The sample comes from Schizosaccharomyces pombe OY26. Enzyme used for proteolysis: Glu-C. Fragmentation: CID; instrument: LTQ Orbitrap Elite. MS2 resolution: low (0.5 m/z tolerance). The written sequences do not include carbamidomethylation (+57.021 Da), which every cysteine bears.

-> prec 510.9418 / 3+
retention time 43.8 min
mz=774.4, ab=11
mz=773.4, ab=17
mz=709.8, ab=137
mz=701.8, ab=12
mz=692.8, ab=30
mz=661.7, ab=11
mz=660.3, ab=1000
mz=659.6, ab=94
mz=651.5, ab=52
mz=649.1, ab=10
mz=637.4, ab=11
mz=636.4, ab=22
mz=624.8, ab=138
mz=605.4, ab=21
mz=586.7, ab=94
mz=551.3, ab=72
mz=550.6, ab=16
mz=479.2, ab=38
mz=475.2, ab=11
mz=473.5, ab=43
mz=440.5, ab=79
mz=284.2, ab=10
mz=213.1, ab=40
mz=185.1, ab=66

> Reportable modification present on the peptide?
None.

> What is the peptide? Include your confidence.
IVAFAQKHMQTKE - confident

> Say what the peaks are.
660.3 y11^2, 624.8 y10^2, 709.8 y12^2, 185.1 a2, 473.5 y12^3, 213.1 b2, 692.8 b12^2, 636.4 y5, 773.4 y6, 637.4 y5 13C, 774.4 y6 13C, 284.2 b3

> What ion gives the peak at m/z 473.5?
m/z 473.5 = y12^3; the last 12 residues (VAFAQKHMQTKE), charge 3+.